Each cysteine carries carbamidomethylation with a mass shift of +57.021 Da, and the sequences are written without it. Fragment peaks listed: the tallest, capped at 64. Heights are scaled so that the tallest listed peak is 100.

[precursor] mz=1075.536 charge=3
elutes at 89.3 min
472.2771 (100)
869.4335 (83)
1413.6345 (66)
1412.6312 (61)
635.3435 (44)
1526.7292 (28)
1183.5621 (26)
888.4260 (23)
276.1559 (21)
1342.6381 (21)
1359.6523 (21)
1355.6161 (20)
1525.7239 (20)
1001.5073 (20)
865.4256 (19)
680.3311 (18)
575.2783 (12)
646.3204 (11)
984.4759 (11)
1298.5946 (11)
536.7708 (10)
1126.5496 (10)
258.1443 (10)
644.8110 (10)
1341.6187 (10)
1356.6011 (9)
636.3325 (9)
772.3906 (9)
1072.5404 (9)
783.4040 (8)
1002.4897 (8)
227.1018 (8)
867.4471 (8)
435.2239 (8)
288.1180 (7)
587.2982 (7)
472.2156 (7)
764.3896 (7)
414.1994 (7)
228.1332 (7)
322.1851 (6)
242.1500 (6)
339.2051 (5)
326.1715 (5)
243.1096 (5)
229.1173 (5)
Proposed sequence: AFAGDIANQLATDAVQILGGN(+0.98)GFNTEYPVEK
Assignment confidence: near certain
Modified residues: deamidation on N21
Chemical formula: C143H218N36O49
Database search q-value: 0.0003
Precursor neutral mass: 3223.586 Da
Fragment matches:
* 228.1332 = y4-NH3++
* 229.1173 = DI internal
* 242.1500 = QL internal
* 243.1096 = NQ internal
* 258.1443 = y2-H2O
* 276.1559 = y2
* 288.1180 = ATD internal
* 326.1715 = PVE internal
* 414.1994 = DIAN internal
* 472.2771 = y4
* 575.2783 = b6
* 635.3435 = y5
* 646.3204 = b7
* 764.3896 = y6
* 865.4256 = y7
* 888.4260 = b9
* 984.4759 = b10-NH3
* 1001.5073 = b10
* 1072.5404 = b11
* 1126.5496 = y9
* 1183.5621 = y10
* 1298.5946 = y11
* 1342.6381 = b14-NH3
* 1355.6161 = y12
* 1359.6523 = b14
* 1412.6312 = y13
* 1413.6345 = y13 M+1
* 1525.7239 = y14
* 1526.7292 = y14 M+1

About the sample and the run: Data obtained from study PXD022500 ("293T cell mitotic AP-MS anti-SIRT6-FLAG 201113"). This one is from Homo sapiens. Sample details: strain: HEK293T; material: cells; treatment: paclitaxel (mitotic arrest); time: mitosis; medium: DMEM with 10% fetal bovine serum; extract: anti-FLAG immunoprecipitation, in-gel digest. Digestion of the proteins employed trypsin. Data were collected with HCD fragmentation on Q Exactive HF.